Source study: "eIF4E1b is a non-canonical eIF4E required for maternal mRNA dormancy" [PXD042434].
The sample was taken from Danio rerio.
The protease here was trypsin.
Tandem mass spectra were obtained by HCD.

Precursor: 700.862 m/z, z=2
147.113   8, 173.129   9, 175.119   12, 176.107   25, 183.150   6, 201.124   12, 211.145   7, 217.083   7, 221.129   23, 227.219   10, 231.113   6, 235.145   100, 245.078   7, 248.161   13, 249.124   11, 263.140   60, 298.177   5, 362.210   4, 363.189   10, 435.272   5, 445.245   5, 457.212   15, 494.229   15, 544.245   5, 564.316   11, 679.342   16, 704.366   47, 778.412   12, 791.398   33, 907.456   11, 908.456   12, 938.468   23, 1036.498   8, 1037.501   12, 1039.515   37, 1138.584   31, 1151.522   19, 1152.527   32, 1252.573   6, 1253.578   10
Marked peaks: 147.113 = y1; 248.161 = y2; 363.189 = y3; 494.229 = y4; 704.366 = y6; 791.398 = y7; 938.468 = y8; 1039.515 = y9; 1138.584 = y10; 263.140 = b2; 362.210 = b3; 445.245 = b4-H2O; 679.342 = b6-H2O; 235.145 = a2; 173.129 = VT-CO internal; 183.150 = PL-CO internal; 201.124 = VT internal; 211.145 = PL internal; 217.083 = DT internal; 221.129 = TF-CO internal; 231.113 = TF-H2O internal; 249.124 = TF internal; 298.177 = SPL internal; 457.212 = PLMD internal
Potential peptides: {"YVVTFSPLMDTK": 0.99}
Modified residues: none | Molecular formula: C65H101N13O19S | Monoisotopic mass: 1399.7057 Da | Bonds covered: 9 of 11 | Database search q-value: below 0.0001 | Protein: Eukaryotic translation initiation factor 3 subunit B (eif3ba, X1WET9) | Taxon: Danio rerio | Observed mass: 1399.709 Da